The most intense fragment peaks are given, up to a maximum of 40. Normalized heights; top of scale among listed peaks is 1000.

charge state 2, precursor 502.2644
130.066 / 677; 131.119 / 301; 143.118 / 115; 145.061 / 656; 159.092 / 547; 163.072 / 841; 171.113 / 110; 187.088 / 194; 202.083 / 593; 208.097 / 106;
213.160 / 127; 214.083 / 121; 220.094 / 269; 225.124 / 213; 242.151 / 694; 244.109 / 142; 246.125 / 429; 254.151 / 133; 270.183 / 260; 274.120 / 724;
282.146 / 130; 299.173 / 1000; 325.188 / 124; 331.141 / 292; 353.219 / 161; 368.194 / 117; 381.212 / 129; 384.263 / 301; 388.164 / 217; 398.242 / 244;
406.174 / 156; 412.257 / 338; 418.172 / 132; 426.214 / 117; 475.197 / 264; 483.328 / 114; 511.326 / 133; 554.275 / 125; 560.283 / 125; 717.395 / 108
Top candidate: LQGIVSWGSG
Chance of being right: 99%
Monoisotopic mass: 1002.5134 Da
Mass error: +0.8 ppm
Bond coverage: 7 of 9
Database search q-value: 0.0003
Organism: Bos taurus
Order not shown by the fragments: L1-Q2, S9-G10
Peak labels:
b3+	299.173
y2+	163.072
internal SW	274.120
b2+	242.151
y2-H2O+	145.061
y3-H2O+	202.083
immonium W	159.092
internal SW-CO	246.125
b4+	412.257
a4+	384.263
internal SWG	331.141
y3+	220.094
y5-H2O+	475.197
internal GIV	270.183
internal QGIV	398.242
y4-H2O+	388.164
b2-NH3+	225.124
y4+	406.174
internal WG	244.109
b5+	511.326
internal SWGS	418.172
b3-NH3+	282.146
internal IV	213.160
internal GI-CO	143.118
a5+	483.328
internal GI	171.113

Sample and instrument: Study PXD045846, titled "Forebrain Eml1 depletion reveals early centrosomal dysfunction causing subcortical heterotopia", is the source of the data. The specimen is from Mus musculus. Conditions of this sample: strain: Neuro2A; material: cells; genotype: BioID-EML1 T243A mutant; treatment: biotin; dose: 0.05 mM; extract: streptavidin pull-down of biotinylated proteins. enzyme=trypsin. Instrument = Q Exactive; fragmentation = HCD.